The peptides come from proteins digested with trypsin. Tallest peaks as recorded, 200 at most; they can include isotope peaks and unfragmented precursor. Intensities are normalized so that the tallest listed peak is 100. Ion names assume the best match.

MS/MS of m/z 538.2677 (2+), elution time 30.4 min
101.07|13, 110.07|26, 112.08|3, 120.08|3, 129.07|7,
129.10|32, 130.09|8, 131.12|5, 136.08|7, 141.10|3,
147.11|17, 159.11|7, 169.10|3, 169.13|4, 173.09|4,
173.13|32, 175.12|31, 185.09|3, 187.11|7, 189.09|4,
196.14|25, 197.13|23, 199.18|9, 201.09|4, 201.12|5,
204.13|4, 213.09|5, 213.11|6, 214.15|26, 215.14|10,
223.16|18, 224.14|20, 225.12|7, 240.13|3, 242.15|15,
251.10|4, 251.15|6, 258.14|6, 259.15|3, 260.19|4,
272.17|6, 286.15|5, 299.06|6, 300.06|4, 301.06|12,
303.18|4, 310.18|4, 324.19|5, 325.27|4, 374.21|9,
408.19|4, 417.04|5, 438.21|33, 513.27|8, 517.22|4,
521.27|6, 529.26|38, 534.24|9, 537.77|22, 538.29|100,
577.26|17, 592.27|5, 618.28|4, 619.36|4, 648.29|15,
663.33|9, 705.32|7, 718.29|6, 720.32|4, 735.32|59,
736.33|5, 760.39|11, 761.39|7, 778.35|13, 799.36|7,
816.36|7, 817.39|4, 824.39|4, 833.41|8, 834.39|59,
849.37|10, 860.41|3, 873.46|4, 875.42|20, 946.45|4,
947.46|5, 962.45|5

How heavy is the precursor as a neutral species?
1074.521 Da, found by subtracting 1.00728 from the m/z and multiplying the difference by 2.

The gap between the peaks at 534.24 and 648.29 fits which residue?
Gap of 114.05 observed, consistent with residue mass 114.04 for asparagine (N).

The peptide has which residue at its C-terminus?
R (arginine).

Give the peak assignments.
m/z 175.12: y(1) +R
m/z 303.18: y(2) +Q
m/z 374.21: y(3) +A
m/z 534.24: y(4) +C[Carbamidomethyl]
m/z 648.29: y(5) +N
m/z 735.32: y(6) +S
m/z 834.39: y(7) +V
m/z 947.46: y(8) +L
m/z 242.15: b(2) +QL
m/z 286.15: y(2)-NH3
m/z 517.22: y(4)-NH3
m/z 718.29: y(6)-NH3
m/z 224.14: b(2)-H2O
m/z 225.12: b(2)-NH3
m/z 324.19: b(3)-NH3
m/z 101.07: a(1)
m/z 214.15: a(2)
m/z 529.26: parent-H2O^2+
m/z 736.33: y(6) isotope

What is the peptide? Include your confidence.
QLVSNC[Carbamidomethyl]AQR (99%)

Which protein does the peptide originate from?
G protein-coupled receptor kinase 6 (Grk6, O70293), residues 124 to 132.

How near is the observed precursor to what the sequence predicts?
The calculated value is m/z 538.2693, and the resulting error is -3.0 ppm.

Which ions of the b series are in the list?
b2.